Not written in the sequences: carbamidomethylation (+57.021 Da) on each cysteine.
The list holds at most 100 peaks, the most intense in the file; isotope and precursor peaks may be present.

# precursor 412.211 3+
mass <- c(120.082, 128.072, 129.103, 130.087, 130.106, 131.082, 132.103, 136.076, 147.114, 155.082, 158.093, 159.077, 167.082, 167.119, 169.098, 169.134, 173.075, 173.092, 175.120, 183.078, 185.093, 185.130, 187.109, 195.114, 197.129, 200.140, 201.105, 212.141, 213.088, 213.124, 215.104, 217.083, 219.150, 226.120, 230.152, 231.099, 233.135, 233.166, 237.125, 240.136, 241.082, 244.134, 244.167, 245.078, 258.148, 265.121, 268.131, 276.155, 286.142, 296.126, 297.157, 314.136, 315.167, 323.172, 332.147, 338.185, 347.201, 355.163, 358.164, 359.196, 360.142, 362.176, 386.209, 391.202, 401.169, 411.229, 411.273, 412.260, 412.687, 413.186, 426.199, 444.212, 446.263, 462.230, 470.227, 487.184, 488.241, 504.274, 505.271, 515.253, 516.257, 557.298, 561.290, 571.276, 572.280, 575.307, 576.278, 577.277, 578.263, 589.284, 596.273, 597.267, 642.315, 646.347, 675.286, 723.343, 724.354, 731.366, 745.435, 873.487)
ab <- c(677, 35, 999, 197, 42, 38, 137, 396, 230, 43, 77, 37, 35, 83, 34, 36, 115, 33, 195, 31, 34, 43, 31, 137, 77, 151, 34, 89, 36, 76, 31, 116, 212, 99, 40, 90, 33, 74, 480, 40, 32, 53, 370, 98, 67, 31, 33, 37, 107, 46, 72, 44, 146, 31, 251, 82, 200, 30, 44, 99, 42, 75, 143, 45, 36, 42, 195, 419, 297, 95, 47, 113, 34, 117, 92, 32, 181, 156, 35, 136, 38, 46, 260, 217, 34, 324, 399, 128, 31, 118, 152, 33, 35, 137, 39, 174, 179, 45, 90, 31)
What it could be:
1) KTEETAAKDEL	0.99
Calculated monoisotopic mass: 1233.6089 Da; Bond coverage: 7 of 10
Ions assigned:
  132.103 y1
  504.274 y4
  575.307 y5
  646.347 y6
  230.152 b2
  359.196 b3
  488.241 b4
  589.284 b5
  731.366 b7
  358.164 y3-H2O
  557.298 y5-H2O
  315.167 y6-NH3^2
  212.141 b2-H2O
  213.124 b2-NH3
  470.227 b4-H2O
  571.276 b5-H2O
  286.142 b5-H2O^2
  642.315 b6-H2O
  561.290 a5
  572.280 b5-H2O M+1

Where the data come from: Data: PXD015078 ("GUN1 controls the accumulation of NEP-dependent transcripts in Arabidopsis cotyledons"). The material is from Arabidopsis thaliana. Sample conditions: strain: Col-0; genotype: wild type; material: seedlings (cotyledons); treatment: lincomycin; time: 6 days after sowing; extract: soluble protein fraction. The sample was digested using trypsin. Mass spectrometer: Q Exactive.